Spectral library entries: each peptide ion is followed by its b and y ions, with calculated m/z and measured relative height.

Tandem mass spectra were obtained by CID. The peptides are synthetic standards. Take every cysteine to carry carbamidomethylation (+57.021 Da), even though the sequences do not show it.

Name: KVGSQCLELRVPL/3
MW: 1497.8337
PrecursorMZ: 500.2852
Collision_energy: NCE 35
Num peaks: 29
228.1707 1 b2
229.1547 19 y2
250.6450 1 b5++
285.1921 1 b3
299.2078 1 y5++
328.2231 4 y3
330.6603 3 b6++
363.7291 2 y6++
372.2242 2 b4
387.2024 8 b7++
420.2711 3 y7++
451.7237 10 b8++
484.3242 7 y4
508.2657 1 b9++
564.3157 1 y9++
586.3162 7 b10++
597.4083 16 y5
607.8317 1 y10++
635.8505 100 b11++
636.3425 100 y11++
660.3134 3 b6
684.3768 9 b12++
685.8766 7 y12++
726.4509 15 y6
773.3975 2 b7
839.5349 2 y7
902.4400 1 b8
999.5656 1 y8
1015.5241 1 b9

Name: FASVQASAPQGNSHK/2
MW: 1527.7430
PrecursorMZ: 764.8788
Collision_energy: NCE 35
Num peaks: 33
219.1128 2 b2
284.1717 4 y2
306.1448 7 b3
371.2037 7 y3
384.1934 2 y7++
405.2133 6 b4
463.2279 1 y9++
485.2467 3 y4
533.2719 10 b5
542.2681 24 y5
562.7758 8 y11++
604.3090 18 b6
612.3100 18 y12++
655.8260 35 y13++
670.3267 4 y6
691.3409 18 b7
691.3445 18 y14++
691.8260 18 b14++
762.3781 1 b8
767.3795 4 y7
838.4166 59 y8
859.4308 1 b9
925.4486 100 y9
987.4894 4 b10
996.4857 92 y10
1044.5109 1 b11
1124.5443 46 y11
1158.5538 4 b12
1223.6127 3 y12
1245.5858 3 b13
1310.6448 3 y13
1381.6819 1 y14
1382.6448 5 b14

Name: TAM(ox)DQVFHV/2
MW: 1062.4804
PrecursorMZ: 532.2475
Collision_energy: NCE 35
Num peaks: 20
173.0921 8 b2
251.1446 1 y4++
255.1452 15 y2
315.1739 1 y5++
320.1275 5 b3
372.6874 1 y6++
402.2136 31 y3
435.1544 11 b4
446.2051 100 y7++
473.7080 87 b8++
481.7237 29 y8++
501.2820 32 y4
563.2130 9 b5
629.3406 13 y5
662.2814 11 b6
744.3675 41 y6
809.3498 8 b7
891.4029 50 y7
946.4088 5 b8
962.4400 1 y8

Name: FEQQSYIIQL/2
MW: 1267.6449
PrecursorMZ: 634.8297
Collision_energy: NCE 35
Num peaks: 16
260.1605 41 y2
277.1183 24 b2
373.2445 68 y3
405.1768 14 b3
486.3286 100 y4
533.2354 42 b4
620.2675 28 b5
649.3920 23 y5
736.4240 13 y6
783.3308 71 b6
864.4825 8 y7
896.4149 93 b7
992.5411 8 y8
1009.4989 58 b8
1121.5837 5 y9
1137.5575 5 b9

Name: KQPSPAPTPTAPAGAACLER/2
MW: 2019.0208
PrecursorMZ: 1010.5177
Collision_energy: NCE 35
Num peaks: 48
304.1616 1 y2
354.2136 1 b3
417.2456 1 y3
441.2456 2 b4
503.2718 1 b10++
508.2531 1 y10++
538.2984 1 b5
577.2762 2 y4
587.3168 1 b12++
607.3033 8 y12++
609.3355 3 b6
622.8353 1 b13++
648.3134 3 y5
651.3461 1 b14++
706.3536 13 y14++
706.3882 13 b7
719.3505 1 y6
722.3832 1 b16++
741.8721 2 y15++
776.3719 4 y7
790.3985 35 y16++
802.3985 2 b17++
807.4359 5 b8
833.9145 4 y17++
847.4091 1 y8
882.4409 100 y18++
904.4887 1 b9
923.4618 1 b19++
944.4619 35 y9
946.4702 14 y19++
1015.4990 5 y10
1076.5735 6 b11
1116.5466 2 y11
1173.6262 1 b12
1213.5994 38 y12
1244.6633 1 b13
1301.6848 1 b14
1314.6471 3 y13
1372.7219 1 b15
1411.6998 51 y14
1443.7590 1 b16
1482.7369 3 y15
1579.7897 24 y16
1603.7897 1 b17
1666.8218 2 y17
1716.8738 1 b18
1763.8745 16 y18
1845.9164 3 b19

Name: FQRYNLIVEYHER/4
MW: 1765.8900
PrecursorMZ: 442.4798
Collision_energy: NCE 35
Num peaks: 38
175.1190 6 y1
202.0994 1 y4+++
216.6213 1 b3++
221.1139 5 y3++
245.1136 1 y5+++
276.1343 8 b2
278.1364 2 y6+++
298.1530 2 b4++
302.6455 48 y4++
304.1616 10 y2
315.8311 6 y7+++
355.1745 11 b5++
367.1668 6 y5++
391.5401 2 y9+++
411.7165 17 b6++
416.7010 100 y6++
432.2354 3 b3
445.8946 4 y10+++
468.2585 5 b7++
473.2431 74 y7++
488.5858 2 b11+++
517.7927 4 b8++
529.7851 22 y8++
582.3140 4 b9++
586.8066 4 y9++
595.2987 3 b4
604.2838 13 y4
709.3416 7 b5
732.3751 1 b11++
733.3264 15 y5
810.4181 1 y12++
822.4257 9 b6
832.3948 9 y6
935.5098 2 b7
945.4789 1 y7
1034.5781 1 b8
1058.5629 1 y8
1163.6207 1 b9